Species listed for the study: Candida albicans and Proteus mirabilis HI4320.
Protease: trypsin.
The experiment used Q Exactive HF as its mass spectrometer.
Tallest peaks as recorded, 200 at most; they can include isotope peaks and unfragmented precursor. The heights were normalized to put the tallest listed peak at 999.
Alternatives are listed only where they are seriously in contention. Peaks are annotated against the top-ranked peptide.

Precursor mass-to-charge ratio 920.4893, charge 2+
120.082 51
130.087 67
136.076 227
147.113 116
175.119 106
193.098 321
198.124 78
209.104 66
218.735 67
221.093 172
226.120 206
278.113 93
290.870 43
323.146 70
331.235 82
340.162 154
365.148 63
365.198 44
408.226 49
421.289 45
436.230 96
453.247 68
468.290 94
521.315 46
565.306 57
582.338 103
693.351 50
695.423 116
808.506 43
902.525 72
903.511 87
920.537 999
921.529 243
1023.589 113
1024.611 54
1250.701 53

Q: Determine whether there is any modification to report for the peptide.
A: No reportable modification.

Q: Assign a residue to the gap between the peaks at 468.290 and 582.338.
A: A difference of 114.048 is observed; it matches asparagine (N), residue mass 114.043.

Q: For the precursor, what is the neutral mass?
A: 1838.964 Da; that is (m/z − 1.00728) times 2.

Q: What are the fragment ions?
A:
y1	147.11
y3	331.24
y4	468.29
y5	582.34
y6	695.42
y7	808.51
y9	1023.59
b2	221.09
b3	278.11
b4	365.15
y1-NH3	130.09
y5-NH3	565.31
a2	193.10
int(PQ-CO)	198.12
int(HA)	209.10
int(PQ)	226.12
int(NHA)	323.15
int(PQN)	340.16
int(LNHA)	436.23
int(PQNL)	453.25
immonium Y	136.08

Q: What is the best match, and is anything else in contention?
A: GYGSPQNLNTILNHAIK
Assignment confidence: 99%

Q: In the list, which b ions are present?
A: b2, b3 and b4.

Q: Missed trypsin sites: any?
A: No missed sites.